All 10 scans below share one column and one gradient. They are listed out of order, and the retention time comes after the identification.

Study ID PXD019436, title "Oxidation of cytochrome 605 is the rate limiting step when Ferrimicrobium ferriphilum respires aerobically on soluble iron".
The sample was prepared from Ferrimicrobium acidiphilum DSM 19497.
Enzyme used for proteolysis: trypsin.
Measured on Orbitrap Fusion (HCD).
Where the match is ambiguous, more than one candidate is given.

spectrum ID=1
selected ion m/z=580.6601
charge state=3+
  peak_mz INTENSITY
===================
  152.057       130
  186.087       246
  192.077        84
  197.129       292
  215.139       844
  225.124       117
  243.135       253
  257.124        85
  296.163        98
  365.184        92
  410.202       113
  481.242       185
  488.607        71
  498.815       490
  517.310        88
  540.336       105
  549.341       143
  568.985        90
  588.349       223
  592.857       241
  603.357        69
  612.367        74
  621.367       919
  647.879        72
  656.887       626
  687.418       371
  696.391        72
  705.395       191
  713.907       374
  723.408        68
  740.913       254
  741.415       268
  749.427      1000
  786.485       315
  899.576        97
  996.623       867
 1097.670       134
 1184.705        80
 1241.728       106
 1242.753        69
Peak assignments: 517.310 y4 | 588.349 y5 | 687.418 y6 | 786.485 y7 | 899.576 y8 | 996.623 y9 | 498.815 y9^2 | 1097.670 y10 | 549.341 y10^2 | 1184.705 y11 | 592.857 y11^2 | 1241.728 y12 | 621.367 y12^2 | 656.887 y13^2 | 713.907 y14^2 | 749.427 y15^2 | 243.135 b2 | 540.336 y10-H2O^2 | 612.367 y12-H2O^2 | 647.879 y13-H2O^2 | 705.395 y14-NH3^2 | 740.913 y15-NH3^2 | 225.124 b2-H2O | 296.163 b3-H2O | 410.202 b4-H2O | 481.242 b5-H2O | 215.139 a2 | 186.087 AN internal | 257.124 ANA internal | 741.415 y15-NH3^2 isotope
Proposed peptide: EIANAGSTPLVVAQNKK
Reliability: 0.99
RT: 23.5 min

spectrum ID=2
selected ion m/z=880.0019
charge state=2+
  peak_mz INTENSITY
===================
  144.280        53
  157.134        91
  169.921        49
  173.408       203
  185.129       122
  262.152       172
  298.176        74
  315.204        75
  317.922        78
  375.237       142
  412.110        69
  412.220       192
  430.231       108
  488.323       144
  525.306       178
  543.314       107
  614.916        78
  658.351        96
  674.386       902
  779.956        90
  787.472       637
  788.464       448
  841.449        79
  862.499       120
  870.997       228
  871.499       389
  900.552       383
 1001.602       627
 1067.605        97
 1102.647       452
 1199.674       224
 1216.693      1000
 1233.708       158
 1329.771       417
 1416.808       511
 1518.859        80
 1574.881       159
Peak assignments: 262.152 y2 | 375.237 y3 | 488.323 y4 | 674.386 y6 | 787.472 y7 | 900.552 y8 | 1001.602 y9 | 1102.647 y10 | 1216.693 y11 | 1329.771 y12 | 1416.808 y13 | 1574.881 y15 | 185.129 b2 | 430.231 b5 | 543.314 b6 | 1199.674 y11-NH3 | 412.220 b5-H2O | 525.306 b6-H2O | 841.449 b9-H2O | 1067.605 b11-H2O | 157.134 a2 | 870.997 parent-H2O^2 | 871.499 parent-NH3^2
Proposed peptide: ALGTSLNTTLLGELLSR
Reliability: 0.99
RT: 47.4 min

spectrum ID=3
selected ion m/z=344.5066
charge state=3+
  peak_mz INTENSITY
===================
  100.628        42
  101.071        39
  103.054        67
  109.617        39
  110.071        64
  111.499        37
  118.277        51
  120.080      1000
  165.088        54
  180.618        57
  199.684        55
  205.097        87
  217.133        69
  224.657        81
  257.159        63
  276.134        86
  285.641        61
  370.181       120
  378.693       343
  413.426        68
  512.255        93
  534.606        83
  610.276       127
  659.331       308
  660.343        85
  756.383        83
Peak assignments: 512.255 y4 | 659.331 y5 | 756.383 y6 | 378.693 y6^2 | 205.097 b2 | 276.134 b3 | 370.181 y6-NH3^2 | 610.276 PFNNH internal | 110.071 immonium H | 120.080 immonium F
Proposed peptide: FGAPFNNHK
Reliability: 0.99
RT: 20.6 min

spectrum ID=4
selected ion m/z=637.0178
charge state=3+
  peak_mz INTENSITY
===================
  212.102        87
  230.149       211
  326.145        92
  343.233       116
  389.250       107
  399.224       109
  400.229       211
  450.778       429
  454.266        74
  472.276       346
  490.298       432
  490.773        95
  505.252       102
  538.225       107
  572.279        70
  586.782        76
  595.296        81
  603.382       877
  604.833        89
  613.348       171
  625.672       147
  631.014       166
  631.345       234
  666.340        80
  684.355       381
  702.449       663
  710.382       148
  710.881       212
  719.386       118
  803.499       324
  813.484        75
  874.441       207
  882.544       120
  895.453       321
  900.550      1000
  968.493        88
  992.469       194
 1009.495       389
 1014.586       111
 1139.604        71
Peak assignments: 389.250 y3 | 490.298 y4 | 603.382 y5 | 702.449 y6 | 803.499 y7 | 900.550 y8 | 450.778 y8^2 | 1014.586 y9 | 613.348 y11^2 | 719.386 y13^2 | 230.149 b2 | 343.233 b3 | 472.276 b4 | 684.355 b6 | 895.453 b8 | 1009.495 b9 | 505.252 b9^2 | 710.382 b13^2 | 882.544 y8-H2O | 604.833 y11-NH3^2 | 710.881 y13-NH3^2 | 454.266 b4-H2O | 666.340 b6-H2O | 992.469 b9-NH3 | 595.296 b11-H2O^2 | 631.014 parent-H2O^3 | 631.345 parent-NH3^3 | 212.102 PN internal | 326.145 PNN internal | 538.225 PDPNN internal
Proposed peptide: TKIEPDPNNPTVLTTIR
Reliability: 0.99
RT: 28.5 min

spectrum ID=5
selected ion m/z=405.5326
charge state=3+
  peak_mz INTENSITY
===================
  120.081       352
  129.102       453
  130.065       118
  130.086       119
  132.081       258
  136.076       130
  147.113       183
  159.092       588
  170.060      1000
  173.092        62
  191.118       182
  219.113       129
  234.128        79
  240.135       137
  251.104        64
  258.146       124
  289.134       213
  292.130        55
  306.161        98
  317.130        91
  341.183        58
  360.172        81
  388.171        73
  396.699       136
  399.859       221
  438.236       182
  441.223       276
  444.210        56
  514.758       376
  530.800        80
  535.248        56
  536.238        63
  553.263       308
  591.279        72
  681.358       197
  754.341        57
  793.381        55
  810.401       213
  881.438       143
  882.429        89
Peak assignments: 147.113 y1 | 438.236 y3 | 553.263 y4 | 681.358 y5 | 341.183 y5^2 | 810.401 y6 | 881.438 y7 | 441.223 y7^2 | 514.758 y8^2 | 129.102 y1-H2O | 130.086 y1-NH3 | 258.146 y2-NH3 | 535.248 y4-H2O | 536.238 y4-NH3 | 793.381 y6-NH3 | 396.699 y6-H2O^2 | 306.161 a2 | 399.859 parent-NH3^3 | 191.118 FA-CO internal | 219.113 FA internal | 292.130 YQ internal | 444.210 AEKD internal | 120.081 immonium F | 136.076 immonium Y | 159.092 immonium W
Proposed peptide: WFAEKDYQK
Reliability: 0.99
RT: 22.6 min

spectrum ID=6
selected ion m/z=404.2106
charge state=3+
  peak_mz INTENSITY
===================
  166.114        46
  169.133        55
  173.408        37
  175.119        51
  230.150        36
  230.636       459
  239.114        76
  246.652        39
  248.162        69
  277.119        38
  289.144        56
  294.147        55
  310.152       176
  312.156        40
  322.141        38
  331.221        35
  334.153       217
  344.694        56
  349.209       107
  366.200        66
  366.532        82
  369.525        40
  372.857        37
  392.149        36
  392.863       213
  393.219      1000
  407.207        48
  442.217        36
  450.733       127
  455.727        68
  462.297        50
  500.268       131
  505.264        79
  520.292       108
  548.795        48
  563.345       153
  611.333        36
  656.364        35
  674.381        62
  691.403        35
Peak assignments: 175.119 y1 | 331.221 y2 | 166.114 y2^2 | 230.636 y3^2 | 344.694 y5^2 | 393.219 y6^2 | 450.733 y7^2 | 500.268 y8^2 | 548.795 y9^2 | 366.200 y9^3 | 442.217 y7-NH3^2 | 294.147 b3-NH3 | 312.156 PVD internal | 366.532 y9^3 isotope
Proposed peptide: NPVDPLDERR
Reliability: 0.99
Further peaks fit a co-eluting peptide: THAPLQTLTTK, 3+, precursor 404.23. Ions: 239.114 b2 | 248.162 y2 | 310.152 b3 | 349.209 y3 | 407.207 b4 | 462.297 y4 | 520.292 b5 | 563.345 y5 | 691.403 y6
RT: 26.0 min

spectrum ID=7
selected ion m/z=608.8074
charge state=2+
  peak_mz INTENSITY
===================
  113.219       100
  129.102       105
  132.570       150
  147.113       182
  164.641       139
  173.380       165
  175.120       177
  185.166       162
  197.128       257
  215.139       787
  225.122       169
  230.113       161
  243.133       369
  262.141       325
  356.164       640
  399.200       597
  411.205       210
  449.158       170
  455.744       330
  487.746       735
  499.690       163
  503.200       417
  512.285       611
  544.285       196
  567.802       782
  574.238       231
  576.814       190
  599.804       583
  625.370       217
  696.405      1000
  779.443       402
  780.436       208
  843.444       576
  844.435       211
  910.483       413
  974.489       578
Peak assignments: 147.113 y1 | 262.141 y2 | 399.200 y3 | 512.285 y4 | 625.370 y5 | 696.405 y6 | 843.444 y7 | 974.489 y8 | 487.746 y8^2 | 544.285 y9^2 | 243.133 b2 | 129.102 y1-H2O | 779.443 y7-CH4SO | 910.483 y8-CH4SO | 455.744 y8-CH4SO^2 | 225.122 b2-H2O | 356.164 b3-H2O | 503.200 b4-H2O | 574.238 b5-H2O | 215.139 a2 | 576.814 parent-CH4SO^2 | 599.804 parent-H2O^2
Proposed peptide: ELMM[Oxidation]AILHDK
Reliability: 0.99
RT: 28.1 min

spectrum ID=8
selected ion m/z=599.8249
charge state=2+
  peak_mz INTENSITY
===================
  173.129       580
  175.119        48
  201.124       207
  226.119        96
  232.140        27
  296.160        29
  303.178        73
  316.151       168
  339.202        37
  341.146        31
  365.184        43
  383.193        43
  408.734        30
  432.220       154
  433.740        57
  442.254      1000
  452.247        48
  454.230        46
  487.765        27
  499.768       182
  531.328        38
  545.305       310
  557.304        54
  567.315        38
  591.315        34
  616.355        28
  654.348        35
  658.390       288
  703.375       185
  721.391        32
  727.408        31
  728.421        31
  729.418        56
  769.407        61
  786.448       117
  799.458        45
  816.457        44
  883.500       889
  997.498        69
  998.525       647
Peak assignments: 175.119 y1 | 232.140 y2 | 303.178 y3 | 432.220 y4 | 545.305 y5 | 658.390 y6 | 786.448 y7 | 883.500 y8 | 442.254 y8^2 | 998.525 y9 | 499.768 y9^2 | 201.124 b2 | 316.151 b3 | 654.348 b6 | 433.740 y8-NH3^2 | 173.129 a2 | 591.315 parent-NH3^2 | 226.119 PQ internal | 339.202 PQL internal | 341.146 DPQ internal | 454.230 IDPQ internal
Proposed peptide: SIDPQLLEAGR
Reliability: 0.99
RT: 30.5 min

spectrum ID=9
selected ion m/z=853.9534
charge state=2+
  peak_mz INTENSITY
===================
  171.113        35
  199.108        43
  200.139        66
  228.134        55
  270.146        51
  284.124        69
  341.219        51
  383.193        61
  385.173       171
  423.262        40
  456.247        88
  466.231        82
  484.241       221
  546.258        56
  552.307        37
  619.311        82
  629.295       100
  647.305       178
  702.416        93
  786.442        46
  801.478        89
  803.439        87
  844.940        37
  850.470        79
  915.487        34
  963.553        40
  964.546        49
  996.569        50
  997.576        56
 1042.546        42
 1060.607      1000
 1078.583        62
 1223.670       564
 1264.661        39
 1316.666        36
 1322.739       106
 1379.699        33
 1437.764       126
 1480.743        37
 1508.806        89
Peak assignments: 423.262 y3 | 552.307 y4 | 850.470 y7 | 963.553 y8 | 1060.607 y9 | 1223.670 y10 | 1322.739 y11 | 1437.764 y12 | 1508.806 y13 | 803.439 y14^2 | 199.108 b2 | 270.146 b3 | 385.173 b4 | 484.241 b5 | 647.305 b6 | 466.231 b5-H2O | 629.295 b6-H2O | 171.113 a2 | 456.247 a5 | 619.311 a6 | 284.124 PAD internal | 383.193 PADV internal | 546.258 PADVY internal
Proposed peptide: TPADVYPLGQLEYLK
Reliability: 0.99
Further peaks fit a co-eluting peptide: NLLTSESVAYTNGQNYVNATGLVK, 3+, precursor 852.77. Ions: 228.134 b2 | 341.219 b3 | 702.416 y7 | 915.487 b9 | 964.546 y9
RT: 38.6 min

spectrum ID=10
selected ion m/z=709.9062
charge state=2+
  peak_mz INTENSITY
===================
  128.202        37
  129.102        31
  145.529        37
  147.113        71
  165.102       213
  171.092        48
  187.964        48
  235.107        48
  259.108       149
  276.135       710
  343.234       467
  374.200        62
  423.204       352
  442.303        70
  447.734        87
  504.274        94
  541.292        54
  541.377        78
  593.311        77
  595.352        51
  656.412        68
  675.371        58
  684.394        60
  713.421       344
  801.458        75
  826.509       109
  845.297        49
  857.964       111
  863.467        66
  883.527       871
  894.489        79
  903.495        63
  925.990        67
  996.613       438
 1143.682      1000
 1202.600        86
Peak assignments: 147.113 y1 | 343.234 y3 | 442.303 y4 | 541.377 y5 | 713.421 y7 | 826.509 y8 | 883.527 y9 | 996.613 y10 | 1143.682 y11 | 276.135 b2 | 423.204 b3 | 593.311 b5 | 129.102 y1-H2O | 259.108 b2-NH3
Proposed peptide: FQFLGIGDVVPVK
Reliability: 0.99
RT: 43.5 min